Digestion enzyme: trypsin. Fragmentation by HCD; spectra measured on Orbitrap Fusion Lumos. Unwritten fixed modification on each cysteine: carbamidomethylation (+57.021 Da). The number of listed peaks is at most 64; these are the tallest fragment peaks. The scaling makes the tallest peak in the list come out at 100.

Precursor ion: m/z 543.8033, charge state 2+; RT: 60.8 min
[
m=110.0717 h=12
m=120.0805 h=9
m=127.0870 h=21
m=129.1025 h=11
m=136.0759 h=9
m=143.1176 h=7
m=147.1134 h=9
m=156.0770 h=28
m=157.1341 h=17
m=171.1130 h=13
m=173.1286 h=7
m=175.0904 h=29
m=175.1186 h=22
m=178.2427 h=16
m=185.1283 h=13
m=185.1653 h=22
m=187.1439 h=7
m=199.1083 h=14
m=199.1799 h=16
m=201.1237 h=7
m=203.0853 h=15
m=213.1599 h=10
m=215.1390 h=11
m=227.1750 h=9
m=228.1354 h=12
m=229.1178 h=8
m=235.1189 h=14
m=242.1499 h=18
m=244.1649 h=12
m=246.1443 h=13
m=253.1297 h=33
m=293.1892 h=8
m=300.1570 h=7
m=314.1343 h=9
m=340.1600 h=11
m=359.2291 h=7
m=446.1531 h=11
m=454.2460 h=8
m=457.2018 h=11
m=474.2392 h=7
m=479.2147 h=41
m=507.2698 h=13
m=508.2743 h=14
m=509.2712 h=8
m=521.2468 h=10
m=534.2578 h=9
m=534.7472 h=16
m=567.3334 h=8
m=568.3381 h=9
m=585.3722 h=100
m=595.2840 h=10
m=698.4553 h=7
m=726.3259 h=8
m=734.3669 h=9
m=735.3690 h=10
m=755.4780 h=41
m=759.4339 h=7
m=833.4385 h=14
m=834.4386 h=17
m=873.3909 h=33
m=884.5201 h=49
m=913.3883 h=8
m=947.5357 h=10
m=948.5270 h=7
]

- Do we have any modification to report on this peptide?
  Modifications to report: none.

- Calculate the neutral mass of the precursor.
  Neutral mass: 1085.592 Da; formula: (m/z − 1.00728) × 2.

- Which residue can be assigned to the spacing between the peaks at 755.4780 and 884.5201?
  The two peaks differ by 129.0421; this matches glutamate (E), residue mass 129.0426.

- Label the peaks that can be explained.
  175.1186 y1 +R, 585.3722 y5, 293.1892 y5^2+, 698.4553 y6 +L, 755.4780 y7 +G, 884.5201 y8 +E, 203.0853 b2 +AM, 175.0904 a2, 300.1570 internal-EGL

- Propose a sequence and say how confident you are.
  AMEGLPVTIR (secure, 99%)

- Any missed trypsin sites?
  No.

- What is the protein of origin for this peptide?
  Pyruvate, phosphate dikinase (Moth_0607, Q2RKV2), residues 607 to 616 (shared; other genes: 1).

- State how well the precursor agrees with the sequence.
  From the calculated m/z, 543.8024, an error of +1.6 ppm follows.